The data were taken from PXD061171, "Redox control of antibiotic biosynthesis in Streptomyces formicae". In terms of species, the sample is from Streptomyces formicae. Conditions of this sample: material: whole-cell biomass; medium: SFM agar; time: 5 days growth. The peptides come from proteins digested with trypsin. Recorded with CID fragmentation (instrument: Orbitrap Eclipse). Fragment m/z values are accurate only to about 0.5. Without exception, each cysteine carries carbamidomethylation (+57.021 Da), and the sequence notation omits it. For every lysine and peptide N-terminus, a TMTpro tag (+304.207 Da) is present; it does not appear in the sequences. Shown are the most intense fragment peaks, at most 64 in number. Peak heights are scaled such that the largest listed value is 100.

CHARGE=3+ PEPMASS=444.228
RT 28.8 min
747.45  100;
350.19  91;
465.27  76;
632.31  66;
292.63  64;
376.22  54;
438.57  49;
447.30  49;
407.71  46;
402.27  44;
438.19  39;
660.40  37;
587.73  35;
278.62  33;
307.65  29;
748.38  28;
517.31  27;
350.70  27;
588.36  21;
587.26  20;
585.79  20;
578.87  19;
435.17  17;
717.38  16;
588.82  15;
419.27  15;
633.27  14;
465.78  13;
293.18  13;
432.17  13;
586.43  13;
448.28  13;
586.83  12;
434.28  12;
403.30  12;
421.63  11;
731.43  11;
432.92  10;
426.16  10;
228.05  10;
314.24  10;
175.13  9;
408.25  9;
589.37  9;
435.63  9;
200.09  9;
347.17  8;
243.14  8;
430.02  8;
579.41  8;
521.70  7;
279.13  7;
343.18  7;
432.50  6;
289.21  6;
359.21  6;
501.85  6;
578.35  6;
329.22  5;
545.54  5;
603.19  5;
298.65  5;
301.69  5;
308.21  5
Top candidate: AAHDDDINR
Confidence: 99%
Modifications: only the fixed ones | Molecular formula: C48[13C]7H88N16[15N]2O20 | Bonds covered: 8 of 8 | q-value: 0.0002 | Source protein: AAA ATPase forming ring-shaped complexes (arc, A0A291Q4L0) | Residues: 2-10 | Taxon: Streptomyces formicae | Observed mass: 1329.662 Da | Stretches of unproven order: none
Fragment assignments: 175.13 -> y_1; 289.21 -> y_2; 292.63 -> b_3 2+; 350.19 -> b_4 2+; 376.22 -> b_1; 402.27 -> y_3; 403.30 -> y_3 iso1; 407.71 -> b_5 2+; 419.27 -> a_2; 438.57 -> parent-H2O 3+; 447.30 -> b_2; 448.28 -> b_2 iso1; 465.27 -> b_6 2+; 517.31 -> y_4; 521.70 -> b_7 2+; 578.87 -> b_8 2+; 632.31 -> y_5; 633.27 -> y_5 iso1; 747.45 -> y_6; 748.38 -> y_6 iso1